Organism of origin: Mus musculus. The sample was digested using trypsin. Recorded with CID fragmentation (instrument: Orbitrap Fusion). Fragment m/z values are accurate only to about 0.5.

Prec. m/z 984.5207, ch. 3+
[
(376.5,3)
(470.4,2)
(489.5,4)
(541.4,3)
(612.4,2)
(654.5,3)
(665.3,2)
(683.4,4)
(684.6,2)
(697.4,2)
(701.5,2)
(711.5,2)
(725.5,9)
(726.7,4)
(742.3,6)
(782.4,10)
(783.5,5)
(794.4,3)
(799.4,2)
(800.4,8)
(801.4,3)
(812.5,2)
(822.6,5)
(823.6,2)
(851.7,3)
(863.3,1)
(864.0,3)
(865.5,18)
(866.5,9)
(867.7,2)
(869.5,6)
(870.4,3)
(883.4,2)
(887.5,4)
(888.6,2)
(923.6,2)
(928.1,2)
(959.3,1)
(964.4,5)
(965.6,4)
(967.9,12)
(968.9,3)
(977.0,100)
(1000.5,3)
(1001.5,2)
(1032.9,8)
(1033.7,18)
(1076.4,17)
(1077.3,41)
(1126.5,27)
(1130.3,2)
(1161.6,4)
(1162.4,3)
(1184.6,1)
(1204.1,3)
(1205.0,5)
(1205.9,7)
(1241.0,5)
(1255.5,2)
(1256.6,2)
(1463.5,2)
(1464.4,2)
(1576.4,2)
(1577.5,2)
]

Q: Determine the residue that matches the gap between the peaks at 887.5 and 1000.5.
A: For a gap of 113.0, the match is leucine or isoleucine (L/I), with residue mass 113.1.

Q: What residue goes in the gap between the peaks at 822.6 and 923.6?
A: The gap is 101.0, which matches threonine (T), residue mass 101.0.

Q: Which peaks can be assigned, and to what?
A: y1 +K(+229.16) (376.5), y2 +L (489.5), y4 +HV (725.5), y5 +P (822.6), y6 +T (923.6), y15^2 (977.0), y16^2 +I (1032.9), y17^2 +S (1076.4), y18^2 +V (1126.5), y19^2 +A (1161.6), y22^3 +LAS (865.5), b7 (701.5), b8 +V (800.4), b9 +S (887.5), b10 +I (1000.5), b18^2 (964.4), b6-H2O (612.4), b8-H2O (782.4), b9-H2O (869.5), y15-H2O^2 or y15-NH3^2 (967.9), b8-H2O iso1 (783.5), b8 iso1 (801.4), y5 iso1 (823.6), b9-H2O iso1 (870.4), b9 iso1 (888.6), b10 iso1 (1001.5)

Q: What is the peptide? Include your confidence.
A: TWALASAVSIPEQDNIAC(+57.02)TTPHVLK(+229.16), probability 99%

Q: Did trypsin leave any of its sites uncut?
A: Count: 0.

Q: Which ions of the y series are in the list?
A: y1, y2, y4, y5, y6, y15, y16, y17, y18, y19 and y22.

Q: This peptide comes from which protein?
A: Immunoglobulin superfamily containing leucine-rich repeat protein (Islr, Q6GU68), residues 193 to 217.